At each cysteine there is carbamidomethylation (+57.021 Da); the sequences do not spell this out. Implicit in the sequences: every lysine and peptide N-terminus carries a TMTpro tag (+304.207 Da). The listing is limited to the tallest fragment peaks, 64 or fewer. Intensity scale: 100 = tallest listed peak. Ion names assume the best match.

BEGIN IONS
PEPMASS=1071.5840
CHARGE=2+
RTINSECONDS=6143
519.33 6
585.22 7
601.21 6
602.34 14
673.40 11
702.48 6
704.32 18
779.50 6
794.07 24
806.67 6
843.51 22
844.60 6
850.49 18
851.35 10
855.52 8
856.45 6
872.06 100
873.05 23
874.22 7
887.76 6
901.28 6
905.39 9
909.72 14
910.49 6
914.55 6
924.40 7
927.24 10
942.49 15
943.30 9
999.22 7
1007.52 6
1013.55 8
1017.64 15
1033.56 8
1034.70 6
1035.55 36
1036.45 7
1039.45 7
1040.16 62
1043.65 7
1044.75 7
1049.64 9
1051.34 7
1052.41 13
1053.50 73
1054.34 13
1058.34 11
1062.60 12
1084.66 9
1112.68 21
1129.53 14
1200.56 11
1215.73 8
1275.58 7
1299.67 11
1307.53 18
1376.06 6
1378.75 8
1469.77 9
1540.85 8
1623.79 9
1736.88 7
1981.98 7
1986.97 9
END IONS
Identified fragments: y9 = 843.51 | y10 = 942.49 | b8 = 1129.53 | y6 = 602.34 | parent-H2O 2+ = 1062.60 | b10 = 1299.67 | b9 = 1200.56 | b7 = 1058.34 | y7 = 673.40 | b6 = 927.24 | y17 = 1623.79 | b12 = 1469.77 | y10 isotope = 943.30 | y12 = 1084.66 | b13 = 1540.85 | y11 = 1013.55 | y14 = 1378.75 | y13 = 1215.73 | y6-NH3 = 585.22 | y10-H2O = 924.40 | y18 = 1736.88 | y9 isotope = 844.60 | b2 = 519.33
Match: TIGSTYMAAVGLAPTAGTR
Probability correct: 99%
Modified residues: only the fixed ones
Formula: C87[13C]7H157N23[15N]2O29S
Calculated monoisotopic mass: 2141.1475 Da
Precursor mass error: +2.8 ppm
Bonds covered: 10 of 18
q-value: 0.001
Protein match: Adenylate cyclase type 1 (Adcy1, A0ABK0LB28)
Observed mass: 2141.153 Da

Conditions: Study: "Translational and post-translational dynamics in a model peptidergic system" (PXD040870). The sample is from Rattus norvegicus. The proteins had been digested by trypsin. Which instrument and fragmentation? Orbitrap Fusion Lumos and CID. MS2 resolution: low (0.5 m/z tolerance).